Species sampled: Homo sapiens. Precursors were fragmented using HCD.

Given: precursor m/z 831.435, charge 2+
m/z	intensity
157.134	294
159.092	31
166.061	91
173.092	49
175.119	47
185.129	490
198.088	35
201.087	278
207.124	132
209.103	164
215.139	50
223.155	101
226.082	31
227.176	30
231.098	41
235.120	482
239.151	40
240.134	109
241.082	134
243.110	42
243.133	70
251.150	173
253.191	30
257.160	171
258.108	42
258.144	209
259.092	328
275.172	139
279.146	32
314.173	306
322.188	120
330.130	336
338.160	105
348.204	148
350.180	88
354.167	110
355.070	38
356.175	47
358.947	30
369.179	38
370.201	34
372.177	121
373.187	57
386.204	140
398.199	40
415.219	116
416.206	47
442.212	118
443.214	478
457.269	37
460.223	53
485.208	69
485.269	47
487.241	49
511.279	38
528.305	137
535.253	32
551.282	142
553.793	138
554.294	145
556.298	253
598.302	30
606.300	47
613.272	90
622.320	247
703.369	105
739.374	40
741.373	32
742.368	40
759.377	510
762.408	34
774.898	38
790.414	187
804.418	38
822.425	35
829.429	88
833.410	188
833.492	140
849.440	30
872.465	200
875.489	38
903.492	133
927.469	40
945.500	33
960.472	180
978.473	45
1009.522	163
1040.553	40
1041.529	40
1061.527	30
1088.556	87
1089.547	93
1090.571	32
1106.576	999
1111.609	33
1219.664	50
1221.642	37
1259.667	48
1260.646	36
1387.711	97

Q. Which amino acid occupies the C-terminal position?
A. Residue: lysine (K).

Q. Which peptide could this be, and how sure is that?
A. LAEELPHIHAFEQK (99%)

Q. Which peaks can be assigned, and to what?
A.
y2+	275.172
y4+	551.282
y5+	622.320
y6+	759.377
y7+	872.465
y8+	1009.522
y9+	1106.576
y9++	553.793
y10+	1219.664
y12++	739.374
y13++	774.898
b2+	185.129
b3+	314.173
b4+	443.214
b5+	556.298
b7+	790.414
b8+	903.492
b9+	1040.553
b12+	1387.711
y2-H2O+	257.160
y2-NH3+	258.144
y3-H2O+	386.204
y6-H2O+	741.373
y9-H2O+	1088.556
y9-NH3+	1089.547
a2+	157.134
a4+	415.219
a5+	528.305
parent-H2O++	822.425
int(AE-CO)	173.092
int(AE)	201.087
int(PH-CO)	207.124
int(HA)	209.103
int(EL-CO)	215.139
int(HI-CO)	223.155
int(EE-CO)	231.098
int(PH)	235.120
int(EE-H2O)	241.082
int(EL)	243.133
int(HI)	251.150
int(EQ)	258.108
int(EE)	259.092
int(IHA)	322.188
int(AEE)	330.130
int(LPH)	348.204
int(EEL-H2O)	354.167
int(HAF)	356.175
int(EEL)	372.177
int(PHIHAF)	703.369
y9++ M+1	554.294